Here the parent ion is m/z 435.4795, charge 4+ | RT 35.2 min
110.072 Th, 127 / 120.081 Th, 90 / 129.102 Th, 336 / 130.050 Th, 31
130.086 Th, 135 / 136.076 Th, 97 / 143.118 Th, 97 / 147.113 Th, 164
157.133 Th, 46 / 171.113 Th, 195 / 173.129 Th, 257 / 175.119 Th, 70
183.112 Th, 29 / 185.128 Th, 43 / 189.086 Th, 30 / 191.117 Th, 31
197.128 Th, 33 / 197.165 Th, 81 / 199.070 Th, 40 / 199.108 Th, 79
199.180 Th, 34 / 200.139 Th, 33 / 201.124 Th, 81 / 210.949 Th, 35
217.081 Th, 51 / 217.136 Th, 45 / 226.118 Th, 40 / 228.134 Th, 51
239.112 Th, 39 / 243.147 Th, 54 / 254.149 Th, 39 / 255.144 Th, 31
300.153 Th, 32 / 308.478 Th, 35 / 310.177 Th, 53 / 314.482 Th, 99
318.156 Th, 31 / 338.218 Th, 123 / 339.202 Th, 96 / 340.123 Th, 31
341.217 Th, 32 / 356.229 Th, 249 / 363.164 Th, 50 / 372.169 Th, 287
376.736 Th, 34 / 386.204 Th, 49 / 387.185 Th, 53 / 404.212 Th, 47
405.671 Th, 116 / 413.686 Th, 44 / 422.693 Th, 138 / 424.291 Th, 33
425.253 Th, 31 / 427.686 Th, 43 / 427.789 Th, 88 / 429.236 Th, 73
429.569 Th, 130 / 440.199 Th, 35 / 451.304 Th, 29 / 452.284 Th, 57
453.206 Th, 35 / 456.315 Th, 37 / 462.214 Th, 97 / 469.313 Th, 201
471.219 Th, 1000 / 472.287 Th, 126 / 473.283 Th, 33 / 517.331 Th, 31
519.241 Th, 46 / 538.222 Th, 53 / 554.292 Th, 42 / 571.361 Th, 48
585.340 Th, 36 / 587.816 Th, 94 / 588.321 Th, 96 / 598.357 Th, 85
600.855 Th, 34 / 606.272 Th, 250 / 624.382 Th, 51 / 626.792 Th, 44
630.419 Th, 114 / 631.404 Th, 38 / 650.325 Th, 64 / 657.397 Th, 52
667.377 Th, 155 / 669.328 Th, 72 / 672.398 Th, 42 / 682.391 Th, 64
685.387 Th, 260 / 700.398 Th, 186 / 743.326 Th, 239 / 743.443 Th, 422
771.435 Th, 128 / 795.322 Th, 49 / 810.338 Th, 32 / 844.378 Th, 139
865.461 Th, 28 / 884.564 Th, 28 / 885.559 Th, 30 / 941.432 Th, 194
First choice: KNLLESIPTHSDQEK
Certainty: 99%
PTMs: none
Explained intensity: 63%
Taxon: Homo sapiens
Order not shown by the fragments: K1-N2, Q13-E14
Fragment matches: immonium H 110.07, y1-H2O 129.10, y1-NH3 130.09, y1 147.11, internal PT-CO 171.11, internal SI-CO 173.13, internal SI-H2O 183.11, internal ES-CO 189.09, internal ES-H2O 199.07, internal PT 199.11, internal NL-CO 200.14, internal SI 201.12, internal ES 217.08, b2-NH3 226.12, internal NL 228.13, internal TH 239.11, b2 243.15, y8³⁺ 314.48, b3-H2O 338.22, b3-NH3 339.20, internal HSD 340.12, internal NLL 341.22, b3 356.23, y6-H2O²⁺ 363.16, y6²⁺ 372.17, y3-H2O 386.20, y3-NH3 387.19, y3 404.21, y7-H2O²⁺ 413.69, y7²⁺ 422.69, b4-H2O 451.30, b4-NH3 452.28, y8-H2O²⁺ 462.21, b4 469.31, y8²⁺ 471.22, y4 519.24, internal PTHSD 538.22, b5 598.36, y5 606.27, y11-H2O²⁺ 626.79, a6 657.40, b6-H2O 667.38, b6 685.39, y6 743.33, y7 844.38, y8 941.43

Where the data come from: Sample species: Homo sapiens. Digestion: trypsin. Frag. method: HCD.